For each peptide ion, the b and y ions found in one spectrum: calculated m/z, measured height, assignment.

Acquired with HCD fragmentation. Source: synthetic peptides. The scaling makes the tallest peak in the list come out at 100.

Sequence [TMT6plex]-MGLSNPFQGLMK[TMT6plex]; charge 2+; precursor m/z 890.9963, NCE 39
(732.391,100) b5
(376.276,84) y1
(677.422,66) y4
(418.232,65) b2
(1049.602,59) y7
(507.316,57) y2
(531.316,54) b3
(618.348,50) b4
(361.211,49) b1
(805.480,24) y5
(620.400,17) y3
(976.512,14) b7
(1104.571,14) b8
(1161.592,13) b9
(1250.677,12) y9
(829.444,10) b6
(952.549,10) y6
(1274.677,10) b10
(1163.644,9) y8
(1420.782,8) y11
(1405.717,4) b11
(525.304,3) y7^2
(1363.760,3) y10

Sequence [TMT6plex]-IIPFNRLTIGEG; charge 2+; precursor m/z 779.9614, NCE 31
(1103.584,100) y10
(456.338,62) b2
(343.254,50) b1
(1216.668,42) y11
(742.445,33) b11^2
(649.413,9) b9^2
(485.805,8) b6^2
(592.871,6) b8^2
(677.924,5) b10^2
(814.502,4) b5
(700.460,3) b4
(1006.532,3) y9
(262.103,2) y3
(542.347,2) b7^2
(745.420,2) y7
(859.463,2) y8
(375.187,1) y4
(552.296,1) y10^2
(608.838,1) y11^2
(1184.735,1) b8
(1297.819,1) b9

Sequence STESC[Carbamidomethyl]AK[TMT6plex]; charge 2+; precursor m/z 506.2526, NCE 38
(447.313,100) y2
(694.376,80) y4
(376.276,78) y1
(607.344,53) y3
(189.087,32) b2
(823.418,23) y5
(318.130,8) b3
(405.162,4) b4

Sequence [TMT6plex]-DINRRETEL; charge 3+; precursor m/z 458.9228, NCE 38
(345.197,100) b1
(515.786,64) y8^2
(132.102,38) y1
(458.281,26) b2
(364.716,10) b4^2
(402.222,10) y6^2
(507.288,7) b6^2
(572.324,7) b3
(442.767,5) b5^2
(647.336,5) y5
(557.812,2) b7^2

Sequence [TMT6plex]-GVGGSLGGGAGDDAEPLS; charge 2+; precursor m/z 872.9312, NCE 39
(316.187,100) y3
(587.335,57) b5
(1229.596,55) b13
(700.419,48) b6
(871.484,40) b9
(757.441,35) b7
(1429.676,32) b15
(219.134,31) y2
(814.462,30) b8
(386.260,27) b2
(942.521,26) b10
(1300.633,22) b14
(1114.569,21) b12
(500.303,18) b4
(443.282,14) b3
(287.192,13) b1
(999.542,8) b11
(445.229,2) y4

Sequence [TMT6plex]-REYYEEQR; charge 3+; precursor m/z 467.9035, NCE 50
(175.119,100) y1
(303.178,69) y2
(193.639,42) b1^2
(258.161,37) b2^2
(339.692,21) b3^2
(432.220,21) y3
(561.263,21) y4
(421.224,13) b4^2
(724.326,13) y5
(386.271,11) b1
(678.377,8) b3
(515.314,6) b2
(485.745,5) b5^2
(550.267,5) b6^2
(887.389,5) y6
(841.441,4) b4
(1016.432,2) y7
(970.483,1) b5

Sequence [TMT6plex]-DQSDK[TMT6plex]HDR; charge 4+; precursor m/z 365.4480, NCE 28
(175.119,100) y1
(214.106,99) y3^2
(345.197,91) b1
(392.735,77) y4^2
(290.146,71) y2
(262.159,67) y4^3
(427.205,62) y3
(450.248,51) y5^2
(473.256,42) b2
(493.764,42) y6^2
(675.315,32) b4
(516.790,21) b5^2
(560.288,14) b3
(329.512,6) y6^3
(428.891,6) b7^3

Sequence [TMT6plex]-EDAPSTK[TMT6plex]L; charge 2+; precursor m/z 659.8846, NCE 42
(474.240,100) b2
(545.277,31) b3
(774.492,30) y5
(845.529,21) y6
(359.213,20) b1
(489.360,12) y2
(590.407,8) y3
(960.556,6) y7
(594.337,5) b7^2
(677.440,5) y4
(729.362,5) b5
(642.330,4) b4
(830.409,4) b6

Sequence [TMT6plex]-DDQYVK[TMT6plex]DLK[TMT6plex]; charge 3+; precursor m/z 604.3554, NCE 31
(661.853,100) b7^2
(676.421,88) y7^2
(460.224,71) b2
(489.360,65) y2
(733.935,38) y8^2
(376.276,24) y1
(345.197,22) b1
(481.326,22) y4^2
(612.392,16) y6^2
(530.860,15) y5^2
(718.395,14) b8^2
(588.283,12) b3
(751.346,12) b4
(850.414,10) b5
(961.645,5) y4

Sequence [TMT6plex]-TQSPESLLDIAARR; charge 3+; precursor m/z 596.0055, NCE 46
(546.308,100) b3
(175.119,89) y1
(459.276,55) b2
(293.693,39) y5^2
(772.404,31) b5
(331.218,30) b1
(859.436,24) b6
(473.294,13) y4
(586.378,13) y5
(237.151,7) y4^2
(701.405,6) y6
(402.257,5) y3
(507.806,4) y9^2
(972.520,4) b7
(351.206,3) y6^2
(407.748,3) y7^2
(620.854,3) y11^2
(814.489,3) y7
(201.632,2) y3^2
(464.290,2) y8^2
(643.361,2) b4
(1085.604,2) b8
(1200.631,2) b9
(664.370,1) y12^2
(728.398,1) y13^2
(1014.605,1) y9